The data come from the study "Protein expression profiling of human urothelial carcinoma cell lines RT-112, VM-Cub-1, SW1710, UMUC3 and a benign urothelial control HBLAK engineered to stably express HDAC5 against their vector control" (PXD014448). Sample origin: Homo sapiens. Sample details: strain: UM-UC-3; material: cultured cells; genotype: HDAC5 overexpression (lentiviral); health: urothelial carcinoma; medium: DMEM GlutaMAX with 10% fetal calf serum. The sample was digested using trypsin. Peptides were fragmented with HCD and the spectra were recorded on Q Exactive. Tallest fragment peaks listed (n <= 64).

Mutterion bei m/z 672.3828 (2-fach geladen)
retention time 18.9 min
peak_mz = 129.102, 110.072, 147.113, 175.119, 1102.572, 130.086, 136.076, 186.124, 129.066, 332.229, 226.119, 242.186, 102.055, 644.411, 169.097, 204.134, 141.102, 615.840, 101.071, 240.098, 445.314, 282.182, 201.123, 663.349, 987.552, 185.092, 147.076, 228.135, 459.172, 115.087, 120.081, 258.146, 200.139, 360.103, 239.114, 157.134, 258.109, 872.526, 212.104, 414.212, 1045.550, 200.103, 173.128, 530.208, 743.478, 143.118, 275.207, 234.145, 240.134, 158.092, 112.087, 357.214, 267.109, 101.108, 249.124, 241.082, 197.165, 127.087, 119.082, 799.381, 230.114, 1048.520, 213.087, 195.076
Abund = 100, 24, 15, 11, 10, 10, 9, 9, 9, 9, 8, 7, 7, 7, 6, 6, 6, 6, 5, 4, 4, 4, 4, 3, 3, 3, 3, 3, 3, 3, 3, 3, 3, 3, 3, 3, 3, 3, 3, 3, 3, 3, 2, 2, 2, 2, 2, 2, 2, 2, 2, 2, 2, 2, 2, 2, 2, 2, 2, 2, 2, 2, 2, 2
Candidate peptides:
- LKDDEVAQLK(+57.02)K, 75%
Peak labels: y1-H2O = 129.102; y1 = 147.113; y9 = 1102.572; y1-NH3 = 130.086; y2 = 332.229; b2 = 242.186; E immonium = 102.055; y5 = 644.411; y10(2+) = 615.840; Q immonium = 101.071; y3 = 445.314; y8 = 987.552; int(DDEV) = 459.172; int(DDE) = 360.103; y7 = 872.526; y6 = 743.478; b3 = 357.214; K immonium = 101.108